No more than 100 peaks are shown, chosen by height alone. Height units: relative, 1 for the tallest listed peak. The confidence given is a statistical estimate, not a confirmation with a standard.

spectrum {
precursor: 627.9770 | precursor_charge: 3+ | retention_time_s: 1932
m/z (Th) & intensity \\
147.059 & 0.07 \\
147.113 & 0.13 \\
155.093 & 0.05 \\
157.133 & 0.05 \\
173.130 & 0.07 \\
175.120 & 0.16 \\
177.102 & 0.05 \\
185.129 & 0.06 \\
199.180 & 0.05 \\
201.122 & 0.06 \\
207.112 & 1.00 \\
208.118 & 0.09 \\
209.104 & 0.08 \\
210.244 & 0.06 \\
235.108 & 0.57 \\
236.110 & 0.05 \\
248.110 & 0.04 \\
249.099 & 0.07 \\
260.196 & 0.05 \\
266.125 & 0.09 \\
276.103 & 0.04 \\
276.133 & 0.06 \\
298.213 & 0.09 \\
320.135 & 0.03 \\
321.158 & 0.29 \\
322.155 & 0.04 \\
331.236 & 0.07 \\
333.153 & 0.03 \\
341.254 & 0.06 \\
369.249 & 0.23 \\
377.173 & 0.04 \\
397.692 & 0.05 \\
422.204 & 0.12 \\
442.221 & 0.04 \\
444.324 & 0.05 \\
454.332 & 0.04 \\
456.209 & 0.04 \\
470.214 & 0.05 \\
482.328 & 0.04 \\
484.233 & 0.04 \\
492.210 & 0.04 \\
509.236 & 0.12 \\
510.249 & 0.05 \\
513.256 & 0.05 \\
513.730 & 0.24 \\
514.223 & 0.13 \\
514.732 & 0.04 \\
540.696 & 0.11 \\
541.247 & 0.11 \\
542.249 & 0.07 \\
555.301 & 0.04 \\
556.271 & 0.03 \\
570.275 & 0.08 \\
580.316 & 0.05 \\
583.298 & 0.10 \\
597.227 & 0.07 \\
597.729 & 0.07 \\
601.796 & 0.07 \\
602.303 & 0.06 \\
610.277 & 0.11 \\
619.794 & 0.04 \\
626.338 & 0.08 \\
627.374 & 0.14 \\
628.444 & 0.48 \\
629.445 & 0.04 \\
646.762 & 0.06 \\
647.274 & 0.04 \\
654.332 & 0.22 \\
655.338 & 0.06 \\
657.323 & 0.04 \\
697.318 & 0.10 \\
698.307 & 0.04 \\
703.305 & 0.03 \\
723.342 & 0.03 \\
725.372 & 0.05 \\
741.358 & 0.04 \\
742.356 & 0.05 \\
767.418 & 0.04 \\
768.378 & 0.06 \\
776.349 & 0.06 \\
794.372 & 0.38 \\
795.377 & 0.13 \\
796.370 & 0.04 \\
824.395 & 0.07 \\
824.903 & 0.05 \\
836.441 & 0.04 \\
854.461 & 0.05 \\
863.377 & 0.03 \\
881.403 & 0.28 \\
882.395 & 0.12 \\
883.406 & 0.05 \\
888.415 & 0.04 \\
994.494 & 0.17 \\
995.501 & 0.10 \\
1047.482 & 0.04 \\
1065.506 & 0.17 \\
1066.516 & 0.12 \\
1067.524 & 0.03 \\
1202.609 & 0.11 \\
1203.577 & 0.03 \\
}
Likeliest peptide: YALGFQHALSPSTSTC[Propionamide]K (90%)
Modifications: propionamide on C16 | Chemical formula: C83H128N22O26S | Monoisotopic mass: 1880.9091 Da | Error: +0.0 ppm | Explained intensity: 52% | Cleavages seen: 12 of 16 | Species: Homo sapiens | Precursor neutral mass: 1880.909 Da | Order not fixed by the main ion series: Y1-A2, L3-Q6
Identified fragments:
147.113,y1
157.133,AL-CO internal
173.130,LS-CO internal
185.129,AL internal
201.122,LS internal
207.112,a2
208.118,a2 isotope
209.104,HA internal
235.108,b2
236.110,b2 isotope
266.125,QH internal
276.103,TC[Propionamide] internal
276.133,FQ internal
321.158,y2
333.153,GFQ internal
397.692,y7^2
422.204,y3
470.214,GFQH internal
484.233,FQHA internal
492.210,y4-NH3
509.236,y4
601.796,y11^2
602.303,y11^2 isotope
610.277,y5
657.323,y12-NH3^2
697.318,y6
776.349,y7-H2O
794.372,y7
795.377,y7 isotope
824.395,y15^2
824.903,y15^2 isotope
863.377,y8-H2O
881.403,y8
994.494,y9
995.501,y9 isotope
1065.506,y10
1066.516,y10 isotope
1067.524,y10 2nd isotope

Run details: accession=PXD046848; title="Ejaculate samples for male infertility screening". Sample source (organism): Homo sapiens. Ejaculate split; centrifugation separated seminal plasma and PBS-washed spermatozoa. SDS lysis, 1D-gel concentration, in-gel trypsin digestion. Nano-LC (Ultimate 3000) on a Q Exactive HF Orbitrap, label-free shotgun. Experimental condition: material: spermatozoa; clinical group: healthy normozoospermic fertile. The proteins had been digested by trypsin. Acquired on Q Exactive HF.